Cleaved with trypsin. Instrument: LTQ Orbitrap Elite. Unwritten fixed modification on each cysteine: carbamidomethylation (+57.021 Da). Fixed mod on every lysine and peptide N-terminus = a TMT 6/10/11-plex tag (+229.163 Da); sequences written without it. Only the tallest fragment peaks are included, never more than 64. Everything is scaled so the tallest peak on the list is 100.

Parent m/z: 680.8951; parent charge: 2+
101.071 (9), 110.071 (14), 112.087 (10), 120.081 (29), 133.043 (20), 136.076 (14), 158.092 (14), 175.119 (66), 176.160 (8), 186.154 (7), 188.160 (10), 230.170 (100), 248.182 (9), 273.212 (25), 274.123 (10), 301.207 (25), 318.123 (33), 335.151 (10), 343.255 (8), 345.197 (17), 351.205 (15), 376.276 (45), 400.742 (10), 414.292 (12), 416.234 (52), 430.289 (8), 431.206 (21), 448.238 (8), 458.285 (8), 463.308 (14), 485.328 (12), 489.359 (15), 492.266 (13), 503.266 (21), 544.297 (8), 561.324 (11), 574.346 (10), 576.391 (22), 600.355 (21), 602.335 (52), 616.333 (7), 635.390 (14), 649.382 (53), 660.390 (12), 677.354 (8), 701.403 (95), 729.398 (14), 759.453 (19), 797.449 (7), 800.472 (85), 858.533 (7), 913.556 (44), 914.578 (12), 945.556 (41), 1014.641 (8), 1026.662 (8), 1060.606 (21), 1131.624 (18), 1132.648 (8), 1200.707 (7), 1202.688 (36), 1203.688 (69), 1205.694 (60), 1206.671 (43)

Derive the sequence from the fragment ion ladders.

Precursor at m/z 680.8951 and 2+, hence neutral mass 1359.776 Da.

y ladder, read from the C-terminal end, beginning with water plus a proton (19.018):
y1 175.119: +156.101 = R
y2 335.151: +160.032 = C(+57.02)
y3 448.238: +113.087 = L/I
y4 561.324: +113.086 = L/I
y5 660.390: +99.066 = V
y6 759.453: +99.063 = V
y8 945.556: +186.103 = a gap consistent with S + V
Mass difference, last y ion to MH+: 415.23 = a gap consistent with W, or A + D, or E + G, after taking off the terminal +229.16

Reading the b ions from the N-terminus, with a proton (1.007) as the start:
b1 301.207: +300.200 = A with the terminal +229.16
b2 416.234: +115.027 = D
b3 503.266: +87.032 = S
b4 602.335: +99.069 = V
b5 701.403: +99.068 = V
b6 800.472: +99.069 = V
b7 913.556: +113.084 = L/I
Gap from the last b ion to MH+ - H2O: 429.22 = an unassigned stretch

ADSVVVLLCR matches; calculated mass 1359.775 Da. These steps cannot tell L from I.

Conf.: 0.99
Identified fragments: y1+ 175.119; y2+ 335.151; y3+ 448.238; y4+ 561.324; y5+ 660.390; y6+ 759.453; y8+ 945.556; b1+ 301.207; b2+ 416.234; b3+ 503.266; b4+ 602.335; b5+ 701.403; b6+ 800.472; b7+ 913.556; y1-NH3+ 158.092; y2-NH3+ 318.123; y3-NH3+ 431.206; y4-NH3+ 544.297; a1+ 273.212; internal LC 274.123; imm R-NH3 112.087; imm C(cam) 133.043; cleaved tag 230.170